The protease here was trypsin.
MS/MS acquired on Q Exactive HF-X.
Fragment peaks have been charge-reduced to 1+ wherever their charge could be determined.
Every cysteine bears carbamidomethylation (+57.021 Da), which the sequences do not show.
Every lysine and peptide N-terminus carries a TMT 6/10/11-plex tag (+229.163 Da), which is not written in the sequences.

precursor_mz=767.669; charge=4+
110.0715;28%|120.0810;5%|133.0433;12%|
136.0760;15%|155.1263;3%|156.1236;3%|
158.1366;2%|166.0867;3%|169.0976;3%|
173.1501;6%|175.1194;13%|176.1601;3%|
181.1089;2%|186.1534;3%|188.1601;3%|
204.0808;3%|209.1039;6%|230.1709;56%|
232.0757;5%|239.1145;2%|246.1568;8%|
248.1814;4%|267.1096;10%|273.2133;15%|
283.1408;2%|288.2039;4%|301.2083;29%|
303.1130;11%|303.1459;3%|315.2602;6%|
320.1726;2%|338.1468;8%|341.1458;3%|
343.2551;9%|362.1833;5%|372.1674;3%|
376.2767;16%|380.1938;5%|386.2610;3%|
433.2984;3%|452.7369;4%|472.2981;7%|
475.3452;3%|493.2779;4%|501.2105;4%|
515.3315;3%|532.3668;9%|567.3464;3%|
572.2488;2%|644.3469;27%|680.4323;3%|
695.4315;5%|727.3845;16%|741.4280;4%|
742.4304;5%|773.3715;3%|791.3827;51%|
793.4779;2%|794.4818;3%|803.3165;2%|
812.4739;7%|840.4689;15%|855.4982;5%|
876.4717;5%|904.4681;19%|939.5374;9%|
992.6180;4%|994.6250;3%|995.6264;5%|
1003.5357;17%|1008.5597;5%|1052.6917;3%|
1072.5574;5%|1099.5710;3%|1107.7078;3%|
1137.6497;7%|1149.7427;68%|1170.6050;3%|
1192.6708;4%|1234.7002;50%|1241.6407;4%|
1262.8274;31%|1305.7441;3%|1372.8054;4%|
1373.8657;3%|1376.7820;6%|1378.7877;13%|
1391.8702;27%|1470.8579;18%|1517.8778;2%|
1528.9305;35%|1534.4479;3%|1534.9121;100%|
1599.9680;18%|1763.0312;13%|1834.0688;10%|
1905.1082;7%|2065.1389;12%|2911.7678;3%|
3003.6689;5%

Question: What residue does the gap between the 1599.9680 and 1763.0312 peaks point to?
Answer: Delta = 163.0632; match: tyrosine (Y) (residue mass 163.0633).

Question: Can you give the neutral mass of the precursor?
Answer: Using (m/z − 1.00728) × 4, the mass is 3066.647 Da.

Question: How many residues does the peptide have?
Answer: Number of residues: 21.

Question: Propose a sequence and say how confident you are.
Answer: IEGDM[Oxidation]IVCAAYAHELPKYGVK
Match confidence: 99%

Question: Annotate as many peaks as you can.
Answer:
immonium H: 110.0715
immonium C(cam): 133.0433
immonium Y: 136.0760
internal-AH-CO: 181.1089
internal-CA-CO: 204.0808
internal-AH: 209.1039
intact tag: 230.1709
internal-CA: 232.0757
internal-HE-CO: 239.1145
internal-HE: 267.1096
internal-CAA: 303.1130
a1: 315.2602
internal-AHE: 338.1468
b1: 343.2551
internal-HEL-H2O: 362.1833
internal-YAH: 372.1674
y1: 376.2767
internal-HEL: 380.1938
b2: 472.2981
y2: 475.3452
internal-YAHE: 501.2105
y3: 532.3668
b4: 644.3469
y4: 695.4315
b5-CH4SO: 727.3845
b5-H2O: 773.3715
b5: 791.3827
b6-CH4SO: 840.4689
a6: 876.4717
b6: 904.4681
b7-CH4SO: 939.5374
b7: 1003.5357
y5: 1052.6917
b8-CH4SO: 1099.5710
y6: 1149.7427
b9-CH4SO: 1170.6050
b10-CH4SO: 1241.6407
y7: 1262.8274
y8-H2O: 1373.8657
y8: 1391.8702
y9: 1528.9305
y10: 1599.9680
y11: 1763.0312
y12: 1834.0688
y13: 1905.1082
y14: 2065.1389

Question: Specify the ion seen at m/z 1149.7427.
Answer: Assignment for m/z 1149.7427: y6, i.e. the last 6 residues (PKYGVK), charge 1+.

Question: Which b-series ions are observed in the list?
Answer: b1, b2, b4, b5, b6 and b7.

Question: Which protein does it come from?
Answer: Large ribosomal subunit protein uL18 (RPL5, P46777), residues 69 to 89.